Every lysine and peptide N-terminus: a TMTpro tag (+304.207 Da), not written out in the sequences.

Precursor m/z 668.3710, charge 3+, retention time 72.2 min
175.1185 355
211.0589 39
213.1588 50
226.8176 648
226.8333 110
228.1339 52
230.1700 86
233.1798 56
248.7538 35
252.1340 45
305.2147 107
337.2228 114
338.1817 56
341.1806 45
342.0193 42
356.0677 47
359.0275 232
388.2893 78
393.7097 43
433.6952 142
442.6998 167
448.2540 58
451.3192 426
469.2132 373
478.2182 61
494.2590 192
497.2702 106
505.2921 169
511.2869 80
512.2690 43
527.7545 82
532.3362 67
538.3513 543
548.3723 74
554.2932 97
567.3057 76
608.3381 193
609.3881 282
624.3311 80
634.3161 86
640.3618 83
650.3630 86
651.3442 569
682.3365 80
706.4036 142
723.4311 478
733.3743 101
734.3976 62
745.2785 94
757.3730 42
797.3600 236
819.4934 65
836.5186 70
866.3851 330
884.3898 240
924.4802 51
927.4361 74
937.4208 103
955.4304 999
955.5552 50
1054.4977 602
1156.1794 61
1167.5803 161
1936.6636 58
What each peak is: 451.3192 -> y(1) +K, 538.3513 -> y(2) +S, 609.3881 -> y(3) +A, 723.4311 -> y(4) +N, 836.5186 -> y(5) +I, 567.3057 -> b(2) +FD, 682.3365 -> b(3) +D, 797.3600 -> b(4) +N[+0.9840], 884.3898 -> b(5) +S, 955.4304 -> b(6) +A, 1054.4977 -> b(7) +V, 1167.5803 -> b(8) +L, 706.4036 -> y(4)-NH3, 819.4934 -> y(5)-NH3, 866.3851 -> b(5)-H2O, 937.4208 -> b(6)-H2O, 927.4361 -> a(6), 213.1588 -> internal VL, 228.1339 -> internal IN, 305.2147 -> intact tag
Assignment: FDDN[+0.9840]SAVLINASK - 99%
Modified residues: deamidation on N4
Calculated monoisotopic mass: 2002.0868 Da
Error: +2.2 ppm
Share of listed intensity explained: 49%
Backbone bonds with an ion: 11 of 12
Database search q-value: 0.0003
Source protein: Large ribosomal subunit protein uL14 (rplN, Q6MJ24)
Order taken from the database: F1-D2

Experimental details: The digestion used trypsin. Recorded on Orbitrap Fusion Lumos.